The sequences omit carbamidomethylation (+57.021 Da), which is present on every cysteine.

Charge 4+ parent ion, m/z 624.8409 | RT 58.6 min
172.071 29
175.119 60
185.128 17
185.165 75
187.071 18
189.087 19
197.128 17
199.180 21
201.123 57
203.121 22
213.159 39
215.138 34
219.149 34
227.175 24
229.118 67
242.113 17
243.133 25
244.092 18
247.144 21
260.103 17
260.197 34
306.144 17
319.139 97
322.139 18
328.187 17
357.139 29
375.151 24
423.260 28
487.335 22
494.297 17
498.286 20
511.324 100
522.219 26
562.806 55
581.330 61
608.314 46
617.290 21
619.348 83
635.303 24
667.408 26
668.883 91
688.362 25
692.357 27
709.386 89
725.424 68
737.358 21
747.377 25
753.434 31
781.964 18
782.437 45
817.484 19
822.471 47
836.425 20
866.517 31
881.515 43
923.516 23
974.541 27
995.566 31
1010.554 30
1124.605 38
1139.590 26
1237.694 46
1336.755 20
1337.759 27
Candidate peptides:
1. NGFVMGEGAAILVLEELEHALKR | 90%
Calculated monoisotopic mass: 2495.3206 Da
Precursor mass error: +5.5 ppm
Explained intensity: 39%
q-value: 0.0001
Residues whose order the peaks leave open: N1-G2, V4-M5, G6-E7, G8-A9, E18-H19, A20-K22
Fragment ions: b3 = 319.139 | y11 2+ = 668.883 | y10 2+ = 619.348 | y12 2+ = 725.424 | y1 = 175.119 | y9 2+ = 562.806 | y10 = 1237.694 | y16 2+ = 881.515 | y9 = 1124.605 | y8 = 995.566 | y6 = 753.434 | y7 = 866.517 | b2 = 172.071 | y18 2+ = 974.541 | y11 M+1 = 1337.759 | y4 = 487.335 | y8 2+ = 498.286 | y11 = 1336.755 | y14 2+ = 817.484 | internal-GEG = 244.092 | y13 2+ = 781.964
Another precursor seems to contribute: IDTSAFVESTLQSAYIK, 3+, precursor 624.99. Ions: b2 = 229.118 | y2 = 260.197 | y3 = 423.260 | y4 = 494.297 | y5 = 581.330 | b6 = 635.303 | y6 = 709.386 | y7 = 822.471 | y8 = 923.516 | y9 = 1010.554 | y10 = 1139.590

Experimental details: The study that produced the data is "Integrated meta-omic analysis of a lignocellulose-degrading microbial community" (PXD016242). The sample: organism: SEM1b microbial consortium (Ruminiclostridium thermocellum, Coprothermobacter proteolyticus, Methanothermobacter thermautotrophicus and others); material: cells from culture; medium: spruce cellulose medium; time: 18 h. The digesting enzyme was trypsin. The fragmentation method was HCD, and the measurements were made on Q Exactive.